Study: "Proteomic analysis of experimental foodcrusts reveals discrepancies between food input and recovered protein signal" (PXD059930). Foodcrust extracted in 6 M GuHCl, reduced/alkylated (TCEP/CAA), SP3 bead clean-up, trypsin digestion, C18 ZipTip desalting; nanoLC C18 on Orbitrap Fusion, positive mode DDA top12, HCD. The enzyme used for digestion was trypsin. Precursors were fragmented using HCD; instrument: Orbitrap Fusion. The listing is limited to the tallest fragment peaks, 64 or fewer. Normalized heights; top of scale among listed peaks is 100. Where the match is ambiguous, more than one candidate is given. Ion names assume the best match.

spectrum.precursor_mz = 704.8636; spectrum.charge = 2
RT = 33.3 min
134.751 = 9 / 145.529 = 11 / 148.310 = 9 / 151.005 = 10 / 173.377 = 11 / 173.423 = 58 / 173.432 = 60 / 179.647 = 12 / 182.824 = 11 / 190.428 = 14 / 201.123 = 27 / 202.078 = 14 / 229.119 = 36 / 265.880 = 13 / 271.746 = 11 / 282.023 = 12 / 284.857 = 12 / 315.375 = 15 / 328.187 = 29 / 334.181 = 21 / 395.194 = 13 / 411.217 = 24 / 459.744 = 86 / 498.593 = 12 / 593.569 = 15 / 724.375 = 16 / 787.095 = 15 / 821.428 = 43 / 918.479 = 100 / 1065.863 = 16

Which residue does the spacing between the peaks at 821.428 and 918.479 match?
The spacing of 97.051 matches proline (P), whose residue mass is 97.053.

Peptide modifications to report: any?
No, none to report.

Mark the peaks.
y9+ (918.48); y9++ (459.74); y8+ (821.43); b2+ (229.12); b3+ (328.19); a2+ (201.12); y8++ (411.22); y6++ (334.18); y7+ (724.38)

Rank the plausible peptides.
DIVYPPGPPSNPR, high

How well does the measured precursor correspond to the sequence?
Since the calculated m/z is 704.8646, the error works out to -1.4 ppm.

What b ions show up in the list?
b2 and b3.

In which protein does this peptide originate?
Titin isoform X1 (ttn.2, A0A1S3PNJ9, Salmo salar), residues 19113 to 19125 (other genes whose proteins hold it: 1).